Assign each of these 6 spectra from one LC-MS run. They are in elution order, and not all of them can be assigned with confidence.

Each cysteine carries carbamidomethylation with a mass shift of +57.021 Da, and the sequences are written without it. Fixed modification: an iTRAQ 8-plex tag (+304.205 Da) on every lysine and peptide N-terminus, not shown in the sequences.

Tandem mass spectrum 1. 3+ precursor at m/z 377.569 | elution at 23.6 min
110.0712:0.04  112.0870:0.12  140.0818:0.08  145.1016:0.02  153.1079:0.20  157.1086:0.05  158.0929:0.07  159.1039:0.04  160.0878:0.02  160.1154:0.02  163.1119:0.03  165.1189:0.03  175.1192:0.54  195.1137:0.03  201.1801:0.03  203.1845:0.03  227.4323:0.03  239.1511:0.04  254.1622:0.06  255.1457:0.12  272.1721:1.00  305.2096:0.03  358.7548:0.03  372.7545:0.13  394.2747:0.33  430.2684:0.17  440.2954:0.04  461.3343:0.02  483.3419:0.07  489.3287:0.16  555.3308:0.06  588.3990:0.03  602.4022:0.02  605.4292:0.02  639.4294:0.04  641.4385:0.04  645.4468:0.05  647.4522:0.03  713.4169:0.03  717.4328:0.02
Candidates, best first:
1. ALVRDPR [more likely than not, 80%]
Measured neutral mass: 1129.685 Da
What each peak is: 272.1721 y2; 175.1192 y1; 430.2684 b5++; 489.3287 b2; 372.7545 b4++; 255.1457 y2-NH3; 112.0870 imm R-NH3; 158.0929 y1-NH3; 254.1622 y2-H2O; 157.1086 y1-H2O; 588.3990 b3; 305.2096 whole tag; 461.3343 a2

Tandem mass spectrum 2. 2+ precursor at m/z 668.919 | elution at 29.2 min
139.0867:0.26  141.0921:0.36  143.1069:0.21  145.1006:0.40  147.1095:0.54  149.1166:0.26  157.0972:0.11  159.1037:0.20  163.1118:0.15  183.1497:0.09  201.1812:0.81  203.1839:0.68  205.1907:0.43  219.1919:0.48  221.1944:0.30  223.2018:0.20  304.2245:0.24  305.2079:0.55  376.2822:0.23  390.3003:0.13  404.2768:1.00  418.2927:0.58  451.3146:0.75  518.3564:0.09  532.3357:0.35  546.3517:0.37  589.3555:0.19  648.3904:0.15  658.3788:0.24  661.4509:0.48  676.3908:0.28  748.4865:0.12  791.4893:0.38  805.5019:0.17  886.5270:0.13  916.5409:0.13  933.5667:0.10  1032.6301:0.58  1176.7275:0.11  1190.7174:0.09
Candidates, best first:
1. VQGSPLK [highly likely, 85%]
Cleavages seen: 5 of 6
Measured neutral mass: 1335.823 Da
What each peak is: 404.2768 b1; 451.3146 y1; 305.2079 whole tag; 661.4509 y3; 532.3357 b2; 676.3908 b4; 658.3788 b4-H2O; 376.2822 a1; 589.3555 b3; 805.5019 y5; 648.3904 a4; 886.5270 b6; 916.5409 y6-NH3; 748.4865 y4; 933.5667 y6

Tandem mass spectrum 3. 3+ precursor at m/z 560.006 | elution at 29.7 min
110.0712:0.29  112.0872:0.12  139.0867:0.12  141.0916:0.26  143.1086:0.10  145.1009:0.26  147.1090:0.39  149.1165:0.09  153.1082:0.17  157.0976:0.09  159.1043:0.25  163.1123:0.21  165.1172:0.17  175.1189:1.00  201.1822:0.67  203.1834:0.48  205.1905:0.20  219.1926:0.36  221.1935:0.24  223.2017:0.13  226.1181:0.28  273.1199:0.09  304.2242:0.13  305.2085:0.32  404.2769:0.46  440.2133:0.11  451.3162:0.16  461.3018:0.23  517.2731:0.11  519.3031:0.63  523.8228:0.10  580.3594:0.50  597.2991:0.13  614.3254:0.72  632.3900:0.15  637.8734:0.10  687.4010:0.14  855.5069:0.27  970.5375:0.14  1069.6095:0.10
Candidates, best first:
1. VDILYYRK [about even, 60%]
Measured neutral mass: 1676.996 Da
What each peak is: 519.3031 b2; 580.3594 y6++; 404.2769 b1; 451.3162 y1; 632.3900 b3; 112.0872 imm R-NH3; 523.8228 y5++; 637.8734 y7++

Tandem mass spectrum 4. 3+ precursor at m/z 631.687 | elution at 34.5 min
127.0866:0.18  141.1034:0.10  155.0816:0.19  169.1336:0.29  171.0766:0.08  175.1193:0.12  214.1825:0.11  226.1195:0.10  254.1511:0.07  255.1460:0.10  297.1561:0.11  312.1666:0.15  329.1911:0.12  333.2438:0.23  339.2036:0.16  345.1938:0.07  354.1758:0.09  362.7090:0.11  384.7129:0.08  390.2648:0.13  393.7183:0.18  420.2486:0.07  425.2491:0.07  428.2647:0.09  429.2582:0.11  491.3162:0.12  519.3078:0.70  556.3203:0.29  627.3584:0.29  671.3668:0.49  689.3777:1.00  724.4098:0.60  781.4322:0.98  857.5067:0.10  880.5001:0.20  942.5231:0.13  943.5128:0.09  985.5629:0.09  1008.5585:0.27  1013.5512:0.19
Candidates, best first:
1. NAHPGLRGDRSRPR [about even, 45%]
Measured neutral mass: 1892.039 Da
What each peak is: 781.4322 b5; 724.4098 b4; 627.3584 b3; 393.7183 y6++; 175.1193 y1; 362.7090 b4++; 255.1460 y2-NH3; 384.7129 y6-H2O++

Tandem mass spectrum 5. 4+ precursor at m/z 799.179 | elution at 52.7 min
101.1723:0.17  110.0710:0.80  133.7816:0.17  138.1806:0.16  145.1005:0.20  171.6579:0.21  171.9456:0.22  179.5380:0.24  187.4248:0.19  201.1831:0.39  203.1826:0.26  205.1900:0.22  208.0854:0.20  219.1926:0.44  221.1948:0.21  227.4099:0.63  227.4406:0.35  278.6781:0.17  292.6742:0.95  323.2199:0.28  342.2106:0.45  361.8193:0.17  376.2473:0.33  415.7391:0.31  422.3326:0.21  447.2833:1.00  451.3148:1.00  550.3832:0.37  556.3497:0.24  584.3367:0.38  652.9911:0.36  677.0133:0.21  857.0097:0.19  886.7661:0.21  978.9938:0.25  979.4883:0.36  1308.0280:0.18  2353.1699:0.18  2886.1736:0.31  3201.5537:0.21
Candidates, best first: no reliable match
Measured neutral mass: 3192.687 Da

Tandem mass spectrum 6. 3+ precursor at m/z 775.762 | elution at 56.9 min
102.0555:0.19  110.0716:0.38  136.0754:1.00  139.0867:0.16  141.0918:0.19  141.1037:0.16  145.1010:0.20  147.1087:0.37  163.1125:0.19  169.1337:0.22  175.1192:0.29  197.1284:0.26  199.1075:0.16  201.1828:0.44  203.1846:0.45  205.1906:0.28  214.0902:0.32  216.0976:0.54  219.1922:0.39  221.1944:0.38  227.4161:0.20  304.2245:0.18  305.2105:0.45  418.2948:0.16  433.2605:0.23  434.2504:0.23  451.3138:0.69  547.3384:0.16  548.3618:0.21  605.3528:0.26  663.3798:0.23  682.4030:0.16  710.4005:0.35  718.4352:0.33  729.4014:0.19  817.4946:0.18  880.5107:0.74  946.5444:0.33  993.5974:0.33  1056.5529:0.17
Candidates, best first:
1. ELYLGLLYPTEDYK [highly likely, 85%]
Cleavages seen: 8 of 13
Measured neutral mass: 2324.264 Da
What each peak is: 136.0754 imm Y; 880.5107 b5; 451.3138 y1; 305.2105 whole tag; 710.4005 b3; 993.5974 b6; 434.2504 b1; 729.4014 y3; 102.0555 imm E; 1056.5529 y6; 547.3384 b2; 682.4030 a3

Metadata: Sample origin: Capra hircus. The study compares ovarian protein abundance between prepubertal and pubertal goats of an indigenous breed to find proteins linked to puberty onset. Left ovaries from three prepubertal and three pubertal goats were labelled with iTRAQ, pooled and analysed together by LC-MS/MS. The sample: strain: Anhui white goat; material: ovary; itraq mix: prepubertal and pubertal ovaries. Proteins were subjected to digestion with trypsin. Instrument for these spectra: Q Exactive HF.